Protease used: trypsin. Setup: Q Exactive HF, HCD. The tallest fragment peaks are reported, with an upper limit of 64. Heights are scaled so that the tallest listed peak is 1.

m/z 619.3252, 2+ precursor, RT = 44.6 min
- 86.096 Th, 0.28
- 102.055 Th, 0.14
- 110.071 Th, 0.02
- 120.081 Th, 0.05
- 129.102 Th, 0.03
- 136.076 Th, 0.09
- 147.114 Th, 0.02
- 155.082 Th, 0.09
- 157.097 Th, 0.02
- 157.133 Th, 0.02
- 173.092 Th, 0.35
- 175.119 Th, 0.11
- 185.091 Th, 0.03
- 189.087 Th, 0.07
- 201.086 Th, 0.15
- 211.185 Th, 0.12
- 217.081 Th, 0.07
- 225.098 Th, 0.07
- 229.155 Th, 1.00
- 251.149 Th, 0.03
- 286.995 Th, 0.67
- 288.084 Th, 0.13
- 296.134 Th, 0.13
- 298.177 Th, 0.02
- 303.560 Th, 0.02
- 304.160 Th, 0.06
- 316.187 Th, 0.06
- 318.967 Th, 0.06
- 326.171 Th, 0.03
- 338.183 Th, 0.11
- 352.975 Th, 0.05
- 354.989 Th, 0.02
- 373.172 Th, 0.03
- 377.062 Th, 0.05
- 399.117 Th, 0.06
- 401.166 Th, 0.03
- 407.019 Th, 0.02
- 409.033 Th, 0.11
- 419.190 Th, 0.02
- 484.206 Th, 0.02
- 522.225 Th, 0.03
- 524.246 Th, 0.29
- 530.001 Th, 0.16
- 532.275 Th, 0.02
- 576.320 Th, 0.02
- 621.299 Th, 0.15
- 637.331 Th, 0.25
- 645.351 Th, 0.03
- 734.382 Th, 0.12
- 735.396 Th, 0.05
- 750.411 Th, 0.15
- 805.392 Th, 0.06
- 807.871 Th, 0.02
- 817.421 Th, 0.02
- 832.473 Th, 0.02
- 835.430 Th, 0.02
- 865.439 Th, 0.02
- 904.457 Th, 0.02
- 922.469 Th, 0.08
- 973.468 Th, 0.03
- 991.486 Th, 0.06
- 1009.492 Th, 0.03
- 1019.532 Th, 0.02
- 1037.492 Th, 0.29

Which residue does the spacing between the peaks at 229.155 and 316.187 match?
The match is serine (S): gap 87.032, residue mass 87.032.

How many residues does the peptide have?
It has 12 residues.

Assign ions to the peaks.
{"y2 +PL": 229.155, "y3 +S": 316.187, "b2 +SH": 225.098, "b3 +A": 296.134, "b5 +PE": 522.225, "b6 +V": 621.299, "b7 +I": 734.382, "b8 +T": 835.430, "b9 +S": 922.469, "b10 +S": 1009.492, "y3-18": 298.177, "b8-18": 817.421, "b9-18": 904.457, "b10-18": 991.486, "internal-PEV": 326.171, "internal-TSSP": 373.172, "imm. L/I": 86.096, "imm. E": 102.055, "imm. H": 110.071}

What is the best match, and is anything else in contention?
SHAPEVITSSPL [99%]

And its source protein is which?
Coagulation factor X (F10, P00742), residues 476 to 487.

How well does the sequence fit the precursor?
Calc. m/z 619.3248, error +0.7 ppm.